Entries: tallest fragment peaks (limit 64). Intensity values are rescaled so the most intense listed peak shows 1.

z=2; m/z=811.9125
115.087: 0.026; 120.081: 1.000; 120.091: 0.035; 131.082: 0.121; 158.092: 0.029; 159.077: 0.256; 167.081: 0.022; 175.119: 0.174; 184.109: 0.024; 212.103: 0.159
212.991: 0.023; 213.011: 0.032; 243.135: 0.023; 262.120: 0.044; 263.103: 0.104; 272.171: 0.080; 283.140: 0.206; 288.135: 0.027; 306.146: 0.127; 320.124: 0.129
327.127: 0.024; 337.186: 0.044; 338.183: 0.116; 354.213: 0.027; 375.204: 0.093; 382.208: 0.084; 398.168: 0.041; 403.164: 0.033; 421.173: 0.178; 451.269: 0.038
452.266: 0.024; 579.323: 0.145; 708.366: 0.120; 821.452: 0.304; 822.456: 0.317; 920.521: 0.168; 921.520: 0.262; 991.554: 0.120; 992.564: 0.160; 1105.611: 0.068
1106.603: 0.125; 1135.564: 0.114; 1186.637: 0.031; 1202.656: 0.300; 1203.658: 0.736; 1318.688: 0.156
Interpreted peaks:
175.119 → y1
338.183 → y2
451.269 → y3
579.323 → y4
708.366 → y5
821.452 → y6
920.521 → y7
991.554 → y8
1105.611 → y9
1202.656 → y10
159.077 → b2
306.146 → b3
421.173 → b4
158.092 → y1-NH3
288.135 → b3-H2O
403.164 → b4-H2O
131.082 → a2
184.109 → int(PN-CO)
212.103 → int(PN)
243.135 → int(LE)
263.103 → int(FD)
283.140 → int(PNA)
320.124 → int(GFD)
382.208 → int(PNAV)
398.168 → int(DPNA)
120.081 → immonium F
822.456 → y6 iso1
Candidate: TGFDPNAVLEQLYR, probability 99%
Modifications: none
Precursor mass error: +0.3 ppm
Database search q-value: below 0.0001
Stretches of unproven order: T1-G2

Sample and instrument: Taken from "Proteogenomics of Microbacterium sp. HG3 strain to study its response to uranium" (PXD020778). Sample from Microbacterium sp. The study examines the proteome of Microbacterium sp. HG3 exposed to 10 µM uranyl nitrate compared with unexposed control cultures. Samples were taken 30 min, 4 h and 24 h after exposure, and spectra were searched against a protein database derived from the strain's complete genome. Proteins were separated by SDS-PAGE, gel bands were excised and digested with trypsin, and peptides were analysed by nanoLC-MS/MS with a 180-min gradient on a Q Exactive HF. Recorded for this sample: strain: HG3. The digestion used trypsin. Instrument used: Q Exactive HF.